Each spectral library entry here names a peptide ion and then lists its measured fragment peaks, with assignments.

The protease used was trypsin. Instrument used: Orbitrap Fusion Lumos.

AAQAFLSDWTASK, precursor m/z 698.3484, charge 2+
101.071 : 0.58 = immonium Q; 115.087 : 0.23 = a2; 120.081 : 0.19 = immonium F; 129.066 : 0.05; 129.102 : 0.11 = y1-H2O; 130.086 : 0.05 = y1-NH3; 143.081 : 0.31 = b2; 147.112 : 0.09 = y1;
155.082 : 0.06; 159.091 : 0.09 = immonium W; 160.108 : 0.05; 172.108 : 0.10 = int AQ-CO; 175.118 : 0.09; 178.213 : 0.10; 182.091 : 0.05; 183.076 : 0.06;
191.118 : 0.05 = int AF-CO; 200.103 : 0.29 = int AQ; 215.138 : 0.05; 219.112 : 0.09 = int AF; 221.128 : 0.37; 234.144 : 0.20 = y2; 245.129 : 0.05; 249.122 : 0.10;
271.140 : 0.80 = b3; 290.150 : 0.07; 297.156 : 0.05; 299.133 : 0.12; 305.183 : 0.22 = y3; 330.144 : 0.06; 332.196 : 0.05 = int AFL; 342.176 : 0.38 = b4;
347.170 : 0.07 = int QAF; 373.186 : 0.08; 389.147 : 0.05 = int SDW; 401.183 : 0.05; 406.229 : 0.39 = y4; 415.236 : 0.07; 418.209 : 0.06 = int AQAF; 443.228 : 0.06;
444.225 : 0.11; 463.217 : 0.06 = int FLSD; 489.245 : 0.09 = b5; 514.261 : 0.05; 543.221 : 0.08; 561.228 : 0.05; 574.305 : 0.05; 592.308 : 0.45 = y5;
692.978 : 0.10; 707.335 : 0.26 = y6; 750.344 : 0.06; 776.352 : 0.08 = y7-H2O; 793.872 : 0.07; 794.368 : 1.00 = y7; 803.383 : 0.05; 889.434 : 0.05 = y8-H2O;
907.449 : 0.98 = y8; 987.496 : 0.14; 989.494 : 0.07; 1010.495 : 0.05; 1054.518 : 1.00 = y9; 1107.536 : 0.05 = y10-H2O; 1125.553 : 0.78 = y10; 1235.599 : 0.33 = y11-H2O
Confidence: 0.99

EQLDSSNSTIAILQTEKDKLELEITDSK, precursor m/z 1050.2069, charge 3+
102.054 : 0.14 = a1; 127.086 : 1.00; 129.066 : 0.46; 129.101 : 0.13 = y1-H2O; 147.076 : 0.16; 147.112 : 0.09 = y1; 212.103 : 0.13; 223.070 : 0.11;
226.154 : 0.77; 229.118 : 0.11; 234.144 : 0.25 = y2; 240.098 : 0.78 = b2-H2O; 241.081 : 0.14 = b2-NH3; 254.149 : 0.42; 258.108 : 0.59 = b2; 308.160 : 0.08;
316.151 : 0.08 = int LDS; 319.161 : 0.08; 325.185 : 0.15; 337.186 : 0.48; 349.172 : 0.12 = y3; 353.180 : 0.31 = b3-H2O; 355.196 : 0.22; 356.145 : 0.10;
373.202 : 0.08; 434.189 : 0.22; 438.233 : 0.38; 450.219 : 0.29 = y4; 468.208 : 0.14 = b4-H2O; 469.229 : 0.10; 555.237 : 0.11 = b5-H2O; 563.304 : 0.23 = y5;
592.257 : 0.36; 668.324 : 0.09; 687.293 : 0.09; 692.344 : 0.13 = y6; 767.388 : 0.08; 802.417 : 0.20; 805.433 : 0.10 = y7; 806.393 : 0.18;
877.426 : 0.24; 921.480 : 0.08; 934.467 : 0.14 = y8; 945.502 : 0.16 = y16²⁺; 976.493 : 0.08; 984.476 : 0.11; 993.498 : 0.44; 1028.998 : 0.22;
1047.559 : 0.14 = y9; 1086.564 : 0.09; 1094.114 : 0.09 = y19²⁺; 1145.635 : 0.08; 1175.616 : 0.33; 1188.642 : 0.09; 1299.594 : 0.19; 1327.706 : 0.08;
1390.218 : 0.13; 1390.678 : 0.08; 1643.793 : 0.11; 1644.813 : 0.23; 2074.118 : 0.49 = y18; 2081.975 : 0.33; 2575.322 : 0.20; 2663.389 : 0.35 = y24
Confidence: 0.99

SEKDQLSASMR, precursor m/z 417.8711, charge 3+
104.052 : 0.04 = immonium M; 126.054 : 0.05; 129.102 : 0.25; 131.081 : 0.10 = int SA-CO; 141.102 : 0.03; 143.081 : 0.03; 154.049 : 0.04; 155.081 : 0.03;
158.092 : 0.09 = y1-NH3; 159.076 : 0.04 = int SA; 159.112 : 0.05; 171.076 : 0.05; 174.069 : 0.03; 175.119 : 0.26 = y1; 189.087 : 0.16 = a2; 191.084 : 0.06 = int SM-CO;
195.112 : 0.04; 197.128 : 0.03; 206.058 : 0.05; 217.081 : 0.09 = b2; 219.079 : 0.03 = int SM; 224.067 : 0.03; 226.118 : 0.04; 228.097 : 0.03;
236.068 : 0.41; 238.083 : 0.17; 240.134 : 0.04; 244.094 : 0.06 = int DQ; 244.128 : 0.03 = int KD; 261.155 : 0.04; 289.131 : 0.08 = y2-NH3; 289.162 : 0.07;
306.159 : 0.09 = y2; 319.661 : 0.03; 327.165 : 0.03 = b3-H2O; 337.185 : 0.04; 355.161 : 0.06; 372.183 : 0.08; 376.164 : 0.08 = y3-NH3; 393.190 : 0.42 = y3;
440.254 : 0.04; 442.187 : 0.06 = b4-H2O; 446.219 : 0.03 = y4-H2O; 447.204 : 0.03 = y4-NH3; 460.204 : 0.14 = b4; 464.227 : 0.51 = y4; 477.229 : 0.10; 529.224 : 0.03;
533.250 : 0.06 = y5-H2O; 534.239 : 0.06 = y5-NH3; 551.259 : 1.00 = y5; 560.264 : 0.06 = a5; 570.253 : 0.05 = b5-H2O; 571.236 : 0.05 = b5-NH3; 588.260 : 0.26 = b5; 609.280 : 0.03;
656.322 : 0.10; 664.345 : 0.06 = y6; 665.315 : 0.03; 666.302 : 0.16; 701.346 : 0.03 = b6; 723.429 : 0.04; 739.457 : 0.04; 763.357 : 0.08
Confidence: 0.99